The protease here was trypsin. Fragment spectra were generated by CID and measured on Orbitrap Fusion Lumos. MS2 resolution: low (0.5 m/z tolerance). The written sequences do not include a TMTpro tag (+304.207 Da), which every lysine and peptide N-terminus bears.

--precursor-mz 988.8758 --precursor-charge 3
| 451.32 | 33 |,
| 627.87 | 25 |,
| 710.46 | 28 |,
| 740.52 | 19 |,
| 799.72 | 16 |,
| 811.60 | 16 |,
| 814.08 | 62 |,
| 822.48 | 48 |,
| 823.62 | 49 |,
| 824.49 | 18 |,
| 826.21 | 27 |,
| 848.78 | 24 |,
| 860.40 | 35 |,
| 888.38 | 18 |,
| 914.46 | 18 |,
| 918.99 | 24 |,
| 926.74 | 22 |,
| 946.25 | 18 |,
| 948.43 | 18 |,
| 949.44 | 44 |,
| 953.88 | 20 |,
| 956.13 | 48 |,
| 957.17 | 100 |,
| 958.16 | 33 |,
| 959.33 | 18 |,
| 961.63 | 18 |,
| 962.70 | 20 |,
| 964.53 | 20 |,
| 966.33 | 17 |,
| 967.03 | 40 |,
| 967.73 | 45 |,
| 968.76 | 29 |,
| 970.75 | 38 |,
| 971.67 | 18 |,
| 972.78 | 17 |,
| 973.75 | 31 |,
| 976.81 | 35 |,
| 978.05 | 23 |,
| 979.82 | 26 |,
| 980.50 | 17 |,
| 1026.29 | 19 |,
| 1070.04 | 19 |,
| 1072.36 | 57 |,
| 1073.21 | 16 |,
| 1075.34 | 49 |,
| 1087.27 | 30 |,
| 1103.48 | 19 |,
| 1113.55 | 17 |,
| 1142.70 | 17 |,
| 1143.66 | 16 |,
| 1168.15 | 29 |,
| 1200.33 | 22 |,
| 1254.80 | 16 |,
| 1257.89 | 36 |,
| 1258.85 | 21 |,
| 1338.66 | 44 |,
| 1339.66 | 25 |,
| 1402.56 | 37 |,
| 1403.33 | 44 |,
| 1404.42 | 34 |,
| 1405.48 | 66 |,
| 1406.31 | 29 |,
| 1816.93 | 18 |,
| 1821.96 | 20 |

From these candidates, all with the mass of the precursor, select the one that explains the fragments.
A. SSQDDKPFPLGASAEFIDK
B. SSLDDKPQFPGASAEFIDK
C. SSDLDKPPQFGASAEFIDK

SSLDDKPQFPGASAEFIDK (B). Matches (b and y ions) = 11 for A, 16 for B and 13 for C.

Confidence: 0.99
Identified fragments:
451.32,y1
627.87,b6^2+
740.52,b8^2+
814.08,b9^2+
822.48,b5
926.74,b12^2+
1070.04,b15^2+
1072.36,y14^2+
1113.55,y7
1200.33,b17^2+
1254.80,b6
1257.89,b18^2+
1338.66,y10
1339.66,y10 iso1